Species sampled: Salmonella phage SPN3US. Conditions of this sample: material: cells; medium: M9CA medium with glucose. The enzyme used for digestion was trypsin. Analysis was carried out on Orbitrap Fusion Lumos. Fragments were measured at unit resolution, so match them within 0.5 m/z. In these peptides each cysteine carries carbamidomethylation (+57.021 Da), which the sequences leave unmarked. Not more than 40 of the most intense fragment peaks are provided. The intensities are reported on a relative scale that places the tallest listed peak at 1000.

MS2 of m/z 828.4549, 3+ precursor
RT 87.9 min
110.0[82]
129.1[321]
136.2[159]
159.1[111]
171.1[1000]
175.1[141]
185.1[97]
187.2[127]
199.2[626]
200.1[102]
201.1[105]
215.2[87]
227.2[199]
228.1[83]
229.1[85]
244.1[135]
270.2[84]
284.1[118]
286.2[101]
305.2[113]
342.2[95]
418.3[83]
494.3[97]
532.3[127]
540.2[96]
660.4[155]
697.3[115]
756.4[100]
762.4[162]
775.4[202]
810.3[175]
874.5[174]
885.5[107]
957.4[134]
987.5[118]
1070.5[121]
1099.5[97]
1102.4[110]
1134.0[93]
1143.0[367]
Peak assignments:
y3 +TGK	305.2
y4 +L	418.3
y5 +N	532.3
y6 +K	660.4
y7 +D	775.4
y8 +V	874.5
y9 +L	987.5
y9²⁺	494.3
y20²⁺	1099.5
y21²⁺ +S	1143.0
b2 +VV	199.2
b3 +S	286.2
y1-H2O	129.1
a2	171.1
H immonium	110.0
Suggested sequence: VVSGGTE(+14.02)NHLFLLDLVDKNLTGK
Certainty: 0.30
Measured neutral mass: 2482.343 Da